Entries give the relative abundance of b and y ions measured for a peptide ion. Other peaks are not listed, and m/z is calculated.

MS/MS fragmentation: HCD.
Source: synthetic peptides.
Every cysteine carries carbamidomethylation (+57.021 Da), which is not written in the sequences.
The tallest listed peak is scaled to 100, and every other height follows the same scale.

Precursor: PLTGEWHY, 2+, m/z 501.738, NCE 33
182.081 : 11% <y1>
211.144 : 41% <b2>
312.192 : 8% <b3>
319.140 : 81% <y2>
369.213 : 2% <b4>
411.201 : 7% <b7²⁺>
498.256 : 6% <b5>
505.219 : 24% <y3>
634.262 : 3% <y4>
684.335 : 3% <b6>
691.283 : 23% <y5>
792.331 : 100% <y6>
821.394 : 2% <b7>
905.415 : 40% <y7>

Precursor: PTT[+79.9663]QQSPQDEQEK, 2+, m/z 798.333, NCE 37
147.113 : 12% <y1>
199.108 : 20% <b2>
276.155 : 14% <y2>
380.122 : 13% <b3>
404.214 : 15% <y3>
437.201 : 8% <y7²⁺>
480.717 : 1% <y8²⁺>
508.180 : 5% <b4>
533.257 : 28% <y4>
544.746 : 1% <y9²⁺>
636.239 : 8% <b5>
648.284 : 27% <y5>
699.283 : 3% <y11²⁺>
723.271 : 6% <b6>
776.342 : 8% <y6>
873.395 : 100% <y7>
960.427 : 72% <y8>
1063.409 : 2% <b9>
1088.485 : 13% <y9>
1192.452 : 1% <b10>
1216.544 : 5% <y10>

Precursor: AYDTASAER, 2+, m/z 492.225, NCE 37
175.119 : 47% <y1>
235.108 : 9% <b2>
350.135 : 6% <b3>
375.199 : 8% <y3>
462.231 : 36% <y4>
533.268 : 36% <y5>
634.315 : 55% <y6>
749.342 : 100% <y7>

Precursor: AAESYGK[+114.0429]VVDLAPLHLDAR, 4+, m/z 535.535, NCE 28
143.081 : 43% <b2>
175.119 : 4% <y1>
246.156 : 57% <y2>
272.124 : 13% <b3>
306.167 : 16% <y5²⁺>
359.156 : 6% <b4>
361.183 : 7% <y3>
362.709 : 3% <y6²⁺>
407.231 : 2% <y11³⁺>
411.235 : 100% <y7²⁺>
446.754 : 43% <y8²⁺>
460.727 : 4% <b8²⁺>
474.267 : 13% <y4>
503.296 : 36% <y9²⁺>
520.967 : 9% <y13³⁺>
522.219 : 6% <b5>
539.974 : 17% <y14³⁺>
560.809 : 91% <y10²⁺>
567.775 : 2% <b10²⁺>
579.241 : 2% <b6>
594.328 : 23% <y15³⁺>
610.343 : 56% <y11²⁺>
611.326 : 31% <y5>
623.339 : 33% <y16³⁺>
659.878 : 30% <y12²⁺>
666.353 : 22% <y17³⁺>
690.032 : 11% <y18³⁺>
724.410 : 9% <y6>
780.946 : 5% <y13²⁺>
809.457 : 20% <y14²⁺>
821.463 : 79% <y7>
890.989 : 4% <y15²⁺>
892.500 : 14% <y8>
920.447 : 23% <b8>
934.505 : 3% <y16²⁺>
1005.584 : 4% <y9>
1120.611 : 6% <y10>

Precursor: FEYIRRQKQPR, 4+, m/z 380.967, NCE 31
175.119 : 3% <y1>
272.172 : 6% <y2>
277.118 : 1% <b2>
361.228 : 3% <y8³⁺>
400.230 : 3% <y3>
406.746 : 3% <y6²⁺>
415.583 : 41% <y9³⁺>
433.238 : 2% <b6²⁺>
458.597 : 100% <y10³⁺>
528.325 : 3% <y4>

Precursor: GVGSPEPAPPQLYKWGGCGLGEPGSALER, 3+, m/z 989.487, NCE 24
157.097 : 12% <b2>
175.119 : 5% <y1>
214.119 : 6% <b3>
301.151 : 33% <b4>
398.203 : 4% <b5>
527.246 : 27% <b6>
624.299 : 1% <b7>
632.336 : 1% <y6>
695.336 : 29% <b8>
729.389 : 45% <y7>
773.359 : 4% <y15²⁺>
792.389 : 3% <b9>
804.414 : 3% <b15²⁺>
837.407 : 9% <y16²⁺>
858.432 : 5% <y8>
889.441 : 79% <b10>
915.453 : 23% <y9>
918.939 : 8% <y17²⁺>
969.962 : 3% <b19²⁺>
975.481 : 5% <y18²⁺>
1017.500 : 4% <b11>
1026.504 : 4% <b20²⁺>
1028.537 : 4% <y10>
1039.510 : 1% <y19²⁺>
1085.559 : 8% <y11>
1088.036 : 9% <y20²⁺>
1119.536 : 9% <b22²⁺>
1130.584 : 3% <b12>
1136.563 : 100% <y21²⁺>
1172.081 : 8% <y22²⁺>
1220.608 : 95% <y23²⁺>
1245.589 : 3% <y12>
1285.129 : 6% <y24²⁺>
1293.647 : 4% <b13>
1302.611 : 4% <y13>
1333.655 : 71% <y25²⁺>
1359.632 : 10% <y14>
1405.682 : 5% <y27²⁺>
1545.711 : 6% <y15>

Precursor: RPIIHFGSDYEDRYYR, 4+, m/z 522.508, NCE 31
175.119 : 8% <y1>
254.161 : 2% <b2>
309.198 : 58% <b5²⁺>
329.177 : 20% <y4²⁺>
338.182 : 2% <y2>
367.245 : 14% <b3>
382.732 : 10% <b6²⁺>
386.690 : 33% <y5²⁺>
411.243 : 6% <b7²⁺>
451.212 : 1% <y6²⁺>
454.759 : 2% <b8²⁺>
480.329 : 78% <b4>
490.881 : 6% <y11³⁺>
501.246 : 4% <y3>
512.272 : 27% <b9²⁺>
529.595 : 2% <b13³⁺>
532.743 : 45% <y7²⁺>
536.567 : 23% <y12³⁺>
574.262 : 1% <y13³⁺>
590.257 : 5% <y8²⁺>
593.804 : 3% <b10²⁺>
617.388 : 33% <b5>
633.773 : 17% <y9²⁺>
644.308 : 8% <y15³⁺>
657.347 : 3% <y4>
658.325 : 8% <b11²⁺>
662.284 : 100% <y10²⁺>
715.839 : 3% <b12²⁺>
735.818 : 87% <y11²⁺>
804.347 : 8% <y12²⁺>
860.889 : 2% <y13²⁺>